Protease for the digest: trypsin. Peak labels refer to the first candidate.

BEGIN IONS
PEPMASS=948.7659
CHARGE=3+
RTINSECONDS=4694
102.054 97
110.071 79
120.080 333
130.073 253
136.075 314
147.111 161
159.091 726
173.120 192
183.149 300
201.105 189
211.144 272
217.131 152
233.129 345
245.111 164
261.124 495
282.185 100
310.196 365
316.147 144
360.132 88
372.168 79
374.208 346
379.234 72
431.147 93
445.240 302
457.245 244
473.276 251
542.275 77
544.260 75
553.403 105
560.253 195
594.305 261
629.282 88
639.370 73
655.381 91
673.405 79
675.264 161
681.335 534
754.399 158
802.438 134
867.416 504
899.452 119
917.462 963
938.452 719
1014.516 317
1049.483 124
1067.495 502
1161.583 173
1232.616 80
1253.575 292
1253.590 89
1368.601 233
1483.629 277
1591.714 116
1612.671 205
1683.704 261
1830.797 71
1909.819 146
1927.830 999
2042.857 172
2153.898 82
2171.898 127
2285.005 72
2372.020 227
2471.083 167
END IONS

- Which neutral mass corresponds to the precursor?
  2843.276 Da, where the mass equals 3 times (m/z − 1.00728).

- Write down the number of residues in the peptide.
  23 residues in total.

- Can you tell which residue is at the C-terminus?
  K, that is, lysine.

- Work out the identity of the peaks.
  102.054 imm E, 110.071 imm H, 120.080 imm F, 136.075 imm Y, 147.111 y1, 159.091 imm W, 183.149 int PI-CO, 211.144 int PI, 233.129 a2, 261.124 b2, 372.168 int SHF, 374.208 b3, 457.245 y3, 473.276 b4, 594.305 y4, 639.370 int PIVSIE, 655.381 b6-H2O, 675.264 int PFAEDD, 681.335 y5, 802.438 b7, 867.416 y6, 899.452 b8-H2O, 917.462 b8, 938.452 y7, 1014.516 b9, 1049.483 y8-H2O, 1067.495 y8, 1161.583 b10, 1232.616 b11, 1253.575 y9, 1368.601 y10, 1483.629 y11, 1591.714 b14, 1612.671 y12, 1683.704 y13, 1909.819 y15-H2O, 1927.830 y15, 2042.857 y16, 2153.898 y17-H2O, 2171.898 y17, 2372.020 y19, 2471.083 y20

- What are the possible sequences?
  YPIVSIEDPFAEDDWEAWSHFYK [probable, 95%]

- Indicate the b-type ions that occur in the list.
  b2, b3, b4, b7, b8, b9, b10, b11 and b14.

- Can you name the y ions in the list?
  y1, y3, y4, y5, y6, y7, y8, y9, y10, y11, y12, y13, y15, y16, y17, y19 and y20.